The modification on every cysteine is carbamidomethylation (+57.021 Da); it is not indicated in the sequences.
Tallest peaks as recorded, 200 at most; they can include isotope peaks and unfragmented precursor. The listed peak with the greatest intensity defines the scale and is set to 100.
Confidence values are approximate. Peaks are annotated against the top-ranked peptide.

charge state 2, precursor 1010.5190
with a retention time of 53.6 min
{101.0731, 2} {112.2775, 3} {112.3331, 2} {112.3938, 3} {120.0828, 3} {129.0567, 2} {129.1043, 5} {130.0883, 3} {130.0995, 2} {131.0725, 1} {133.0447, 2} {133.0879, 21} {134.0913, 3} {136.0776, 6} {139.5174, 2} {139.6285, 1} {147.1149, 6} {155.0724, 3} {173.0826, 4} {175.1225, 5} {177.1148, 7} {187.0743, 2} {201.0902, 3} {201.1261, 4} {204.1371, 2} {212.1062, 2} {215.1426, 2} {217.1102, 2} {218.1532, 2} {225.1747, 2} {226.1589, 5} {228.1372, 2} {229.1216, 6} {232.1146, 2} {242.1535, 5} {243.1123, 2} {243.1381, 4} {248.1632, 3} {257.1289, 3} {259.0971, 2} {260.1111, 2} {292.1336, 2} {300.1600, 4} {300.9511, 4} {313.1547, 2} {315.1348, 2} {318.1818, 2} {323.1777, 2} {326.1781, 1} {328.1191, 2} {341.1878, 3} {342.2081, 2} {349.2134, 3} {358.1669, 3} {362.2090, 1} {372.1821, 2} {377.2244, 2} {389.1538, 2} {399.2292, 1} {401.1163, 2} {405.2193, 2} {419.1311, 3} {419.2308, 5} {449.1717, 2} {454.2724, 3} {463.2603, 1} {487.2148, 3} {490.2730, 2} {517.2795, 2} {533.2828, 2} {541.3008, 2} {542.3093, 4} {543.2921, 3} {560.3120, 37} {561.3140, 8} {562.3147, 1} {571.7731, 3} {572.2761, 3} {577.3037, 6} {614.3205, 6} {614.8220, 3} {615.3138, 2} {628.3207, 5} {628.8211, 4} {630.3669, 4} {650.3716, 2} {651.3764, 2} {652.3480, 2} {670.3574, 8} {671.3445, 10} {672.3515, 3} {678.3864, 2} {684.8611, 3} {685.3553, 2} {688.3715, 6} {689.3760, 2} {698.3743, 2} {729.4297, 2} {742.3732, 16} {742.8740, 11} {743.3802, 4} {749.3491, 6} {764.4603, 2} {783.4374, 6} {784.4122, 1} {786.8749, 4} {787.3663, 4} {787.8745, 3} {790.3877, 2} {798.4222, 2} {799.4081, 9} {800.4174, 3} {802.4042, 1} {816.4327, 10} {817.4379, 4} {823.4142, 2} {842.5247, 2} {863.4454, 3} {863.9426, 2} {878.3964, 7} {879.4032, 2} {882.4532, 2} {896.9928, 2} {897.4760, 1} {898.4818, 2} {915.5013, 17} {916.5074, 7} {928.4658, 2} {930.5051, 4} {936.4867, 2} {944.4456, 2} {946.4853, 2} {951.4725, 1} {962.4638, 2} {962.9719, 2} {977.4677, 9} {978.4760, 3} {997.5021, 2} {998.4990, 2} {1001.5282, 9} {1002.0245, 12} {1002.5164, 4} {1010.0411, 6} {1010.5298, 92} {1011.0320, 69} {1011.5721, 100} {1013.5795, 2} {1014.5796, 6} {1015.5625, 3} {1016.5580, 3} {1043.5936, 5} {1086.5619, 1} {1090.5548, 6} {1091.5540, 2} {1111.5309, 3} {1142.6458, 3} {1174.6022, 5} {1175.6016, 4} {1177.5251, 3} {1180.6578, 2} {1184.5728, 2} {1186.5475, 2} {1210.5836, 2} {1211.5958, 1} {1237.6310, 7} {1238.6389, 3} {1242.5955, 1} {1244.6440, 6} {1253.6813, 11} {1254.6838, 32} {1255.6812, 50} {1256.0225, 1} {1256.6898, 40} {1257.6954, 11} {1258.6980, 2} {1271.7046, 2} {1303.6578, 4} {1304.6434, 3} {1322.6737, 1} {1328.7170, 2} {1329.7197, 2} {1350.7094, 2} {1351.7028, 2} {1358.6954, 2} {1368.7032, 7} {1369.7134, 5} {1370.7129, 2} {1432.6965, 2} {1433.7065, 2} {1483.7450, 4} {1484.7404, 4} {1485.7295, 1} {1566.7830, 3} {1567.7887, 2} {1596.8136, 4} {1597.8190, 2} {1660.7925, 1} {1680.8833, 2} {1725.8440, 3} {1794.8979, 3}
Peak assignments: 147.1149 y(1); 218.1532 y(2); 362.2090 y(4); 419.2308 y(5); 490.2730 y(6); 577.3037 y(7); 749.3491 y(9); 878.3964 y(10); 977.4677 y(11); 1090.5548 y(12); 1237.6310 y(13); 1350.7094 y(14); 1566.7830 y(16); 1794.8979 y(18); 946.4853 y(19)^2; 226.1589 b(2); 341.1878 b(3); 454.2724 b(4); 541.3008 b(5); 670.3574 b(6); 783.4374 b(7); 930.5051 b(8); 1043.5936 b(9); 1271.7046 b(11); 1328.7170 b(12); 129.1043 y(1)-18; 130.0883 y(1)-17; 201.1261 y(2)-17; 323.1777 b(3)-18; 1254.6838 b(11)-17; 928.4658 b(19)-18^2; 1001.5282 prec-18^2; 1002.0245 prec-17^2; 1010.5298 prec^2; 326.1781 int(PDL); 342.2081 int(IVE); 399.2292 int(IVEG); 120.0828 Imm-F; 879.4032 y(10) isotope; 978.4760 y(11) isotope; 1011.0320 prec^2 isotope; 1091.5540 y(12) isotope; 1238.6389 y(13) isotope; 1329.7197 b(12) isotope; 1351.7028 y(14) isotope; 1567.7887 y(16) isotope
First choice: KPDLSELFIVEGDSAGGSAK (very likely)
Theoretical neutral mass: 2019.0161 Da | Error: +3.7 ppm | Share of listed intensity explained: 33% | Cleavages seen: 18 of 19 | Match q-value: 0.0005 | Species: Brochothrix thermosphacta | Stretches of unproven order: G17-S18

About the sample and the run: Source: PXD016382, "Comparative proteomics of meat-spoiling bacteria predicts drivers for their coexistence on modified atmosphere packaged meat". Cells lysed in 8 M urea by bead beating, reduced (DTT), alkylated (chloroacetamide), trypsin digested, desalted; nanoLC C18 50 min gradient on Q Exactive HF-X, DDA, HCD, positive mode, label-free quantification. Conditions of this sample: material: bacterial cells; medium: meat simulation medium; time: exponential growth phase. Protein digestion was performed with trypsin. Fragmentation by HCD; spectra measured on Q Exactive HF-X.